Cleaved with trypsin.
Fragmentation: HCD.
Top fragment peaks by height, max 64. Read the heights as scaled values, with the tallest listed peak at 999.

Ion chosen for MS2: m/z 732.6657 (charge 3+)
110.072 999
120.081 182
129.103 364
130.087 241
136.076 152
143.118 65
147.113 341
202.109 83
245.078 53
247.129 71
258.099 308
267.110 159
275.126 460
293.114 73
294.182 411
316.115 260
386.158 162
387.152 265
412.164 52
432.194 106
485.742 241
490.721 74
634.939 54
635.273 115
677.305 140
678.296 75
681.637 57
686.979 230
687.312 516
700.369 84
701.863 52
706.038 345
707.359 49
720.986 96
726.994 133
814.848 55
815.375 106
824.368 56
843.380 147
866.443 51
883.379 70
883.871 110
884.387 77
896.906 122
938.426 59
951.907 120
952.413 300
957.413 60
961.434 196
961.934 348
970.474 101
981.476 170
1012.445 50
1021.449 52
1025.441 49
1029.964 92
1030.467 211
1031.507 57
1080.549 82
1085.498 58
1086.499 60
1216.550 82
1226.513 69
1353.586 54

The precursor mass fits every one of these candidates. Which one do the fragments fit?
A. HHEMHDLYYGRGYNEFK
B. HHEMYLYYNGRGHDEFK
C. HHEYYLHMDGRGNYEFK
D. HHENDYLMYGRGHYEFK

HHEYYLHMDGRGNYEFK, listed as C. Match counts for b and y ions: 11 for A, 8 for B, 18 for C and 8 for D.

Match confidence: 99%
Fragment assignments:
147.113	y1
294.182	y2
970.474	y8
485.742	y8 2+
1085.498	y9
1216.550	y10
1353.586	y11
677.305	y11 2+
815.375	y13 2+
896.906	y14 2+
961.434	y15 2+
1029.964	y16 2+
686.979	y16 3+
275.126	b2
843.380	b6
490.721	b7 2+
1226.513	b9
951.907	b15 2+
1025.441	b16 2+
129.103	y1-H2O
130.087	y1-NH3
1021.449	y16-NH3 2+
386.158	b3-H2O
247.129	a2
726.994	precursor-NH3 3+
267.110	HE internal
293.114	EY internal
110.072	immonium H
120.081	immonium F
136.076	immonium Y
687.312	y16 3+ 13C
961.934	y15 2+ 13C
1030.467	y16 2+ 13C
1086.499	y9 13C